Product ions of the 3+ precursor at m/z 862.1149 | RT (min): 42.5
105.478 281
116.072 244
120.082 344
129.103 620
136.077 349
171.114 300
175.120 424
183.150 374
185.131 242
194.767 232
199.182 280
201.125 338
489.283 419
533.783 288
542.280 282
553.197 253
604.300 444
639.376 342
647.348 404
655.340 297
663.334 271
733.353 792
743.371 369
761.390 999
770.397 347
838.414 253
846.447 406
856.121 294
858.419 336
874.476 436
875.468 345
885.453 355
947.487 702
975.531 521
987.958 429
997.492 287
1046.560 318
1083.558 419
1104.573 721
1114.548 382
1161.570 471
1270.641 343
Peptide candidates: {"LGANIGINSSLDDPIETLNSLTNGR": "probable"}
Theoretical neutral mass: 2583.3140 Da
Error: +3.4 ppm
Matched intensity: 31%
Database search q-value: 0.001
Species: Acididesulfobacillus acetoxydans
Peak identities:
761.390 → y7
1104.573 → y10
975.531 → y9
874.476 → y8
175.120 → y1
647.348 → y6
743.371 → y7-H2O
1270.641 → b13
639.376 → b7
171.114 → b2
856.121 → precursor-H2O+++
Probably mixed in: EILDSRGNPTIEVDVTLEDGSLGR [z=3] - y5 489.283, y7 733.353, b8 885.453, y9 947.487, y10 1046.560

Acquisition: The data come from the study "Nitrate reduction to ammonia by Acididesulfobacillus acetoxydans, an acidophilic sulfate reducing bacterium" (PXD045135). Material from Acididesulfobacillus acetoxydans was analysed. Sample conditions: strain: DSM 29876; material: cells; medium: anoxic basal medium with glycerol and yeast extract; time: mid-exponential phase; treatment: nitrate as electron acceptor (20 mM nitrate). Digestion: trypsin. Run on Orbitrap Exploris 480, fragmented with HCD.